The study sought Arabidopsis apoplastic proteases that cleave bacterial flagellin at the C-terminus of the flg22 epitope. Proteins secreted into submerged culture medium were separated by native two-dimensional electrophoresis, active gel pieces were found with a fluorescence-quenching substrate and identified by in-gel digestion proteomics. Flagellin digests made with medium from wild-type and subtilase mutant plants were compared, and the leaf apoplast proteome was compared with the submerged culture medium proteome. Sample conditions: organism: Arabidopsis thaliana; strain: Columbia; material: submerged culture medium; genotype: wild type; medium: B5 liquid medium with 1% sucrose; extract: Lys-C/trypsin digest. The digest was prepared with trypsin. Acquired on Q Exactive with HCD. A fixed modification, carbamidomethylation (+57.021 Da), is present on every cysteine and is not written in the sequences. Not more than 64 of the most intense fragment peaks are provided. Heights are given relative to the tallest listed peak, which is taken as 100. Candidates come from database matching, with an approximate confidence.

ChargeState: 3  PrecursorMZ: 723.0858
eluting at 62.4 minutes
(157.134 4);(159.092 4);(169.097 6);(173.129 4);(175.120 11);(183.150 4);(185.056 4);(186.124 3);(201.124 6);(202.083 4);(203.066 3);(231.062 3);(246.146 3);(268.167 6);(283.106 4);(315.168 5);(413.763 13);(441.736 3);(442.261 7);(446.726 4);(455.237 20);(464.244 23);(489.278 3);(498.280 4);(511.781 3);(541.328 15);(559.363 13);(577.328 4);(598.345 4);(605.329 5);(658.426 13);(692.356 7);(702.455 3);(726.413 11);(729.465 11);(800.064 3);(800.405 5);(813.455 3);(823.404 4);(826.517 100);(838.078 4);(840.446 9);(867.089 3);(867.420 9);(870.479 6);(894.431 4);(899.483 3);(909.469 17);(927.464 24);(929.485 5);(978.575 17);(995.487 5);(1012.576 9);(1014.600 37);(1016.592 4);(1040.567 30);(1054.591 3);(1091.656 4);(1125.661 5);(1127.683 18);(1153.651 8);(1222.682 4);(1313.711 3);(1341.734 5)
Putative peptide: RVWVGQNSLLSTPAVSAIIR
ID confidence: almost certain
Alternatives: none
PTMs: none
Formula: C97H163N29O27
Calculated mass: 2166.2273 Da
Error: +3.8 ppm
Intensity explained: 72%
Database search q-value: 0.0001
Precursor neutral mass: 2166.236 Da
Explained peaks: {"159.09": "Imm-W", "169.10": "internal-PA", "173.13": "internal-SL-28", "175.12": "y1", "201.12": "internal-SL", "202.08": "internal-NS", "268.17": "internal-PAV", "315.17": "internal-NSL", "413.76": "y8^2+", "442.26": "b3", "455.24": "b8-18^2+", "464.24": "b8^2+", "511.78": "b9-18^2+", "541.33": "b4", "559.36": "y5", "577.33": "b10^2+", "598.35": "b5", "658.43": "y6", "726.41": "b6", "729.47": "y7", "826.52": "y8", "840.45": "b7", "909.47": "b8-18", "1012.58": "a9", "1014.60": "y10", "1040.57": "b9", "1125.66": "a10", "1127.68": "y11", "1153.65": "b10", "1222.68": "b11-18", "1341.73": "b12"}